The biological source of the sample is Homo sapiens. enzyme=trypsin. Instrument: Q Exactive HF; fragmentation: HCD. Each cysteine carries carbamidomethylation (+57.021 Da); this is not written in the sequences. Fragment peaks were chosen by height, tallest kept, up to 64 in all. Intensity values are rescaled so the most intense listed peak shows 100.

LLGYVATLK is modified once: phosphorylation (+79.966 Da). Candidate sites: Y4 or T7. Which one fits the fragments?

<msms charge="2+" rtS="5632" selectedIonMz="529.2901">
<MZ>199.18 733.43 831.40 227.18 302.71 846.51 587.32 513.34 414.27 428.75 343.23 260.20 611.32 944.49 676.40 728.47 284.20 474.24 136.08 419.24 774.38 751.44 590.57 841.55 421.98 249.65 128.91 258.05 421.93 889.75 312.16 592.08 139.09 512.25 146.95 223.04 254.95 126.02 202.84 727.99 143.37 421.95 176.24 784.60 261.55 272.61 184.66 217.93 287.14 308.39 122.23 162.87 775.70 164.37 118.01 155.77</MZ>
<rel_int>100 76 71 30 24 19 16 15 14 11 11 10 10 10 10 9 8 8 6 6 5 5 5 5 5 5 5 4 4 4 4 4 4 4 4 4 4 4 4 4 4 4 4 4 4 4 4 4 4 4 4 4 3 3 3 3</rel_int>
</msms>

T7 fits y4 at 512.25 and y5 at 611.32; the alternative, Y4, fails to. site: T7 | peptide: LLGYVAT[Phospho]LK.

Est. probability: 99%
Matched peaks:
199.18: a2
733.43: y7-H3PO4
831.40: y7
227.18: b2
846.51: y8-H3PO4
513.34: y5-H3PO4
414.27: y4-H3PO4
343.23: y3-H3PO4
260.20: y2
611.32: y5
944.49: y8
676.40: y6-H3PO4
284.20: b3
136.08: immonium Y
774.38: y6
512.25: y4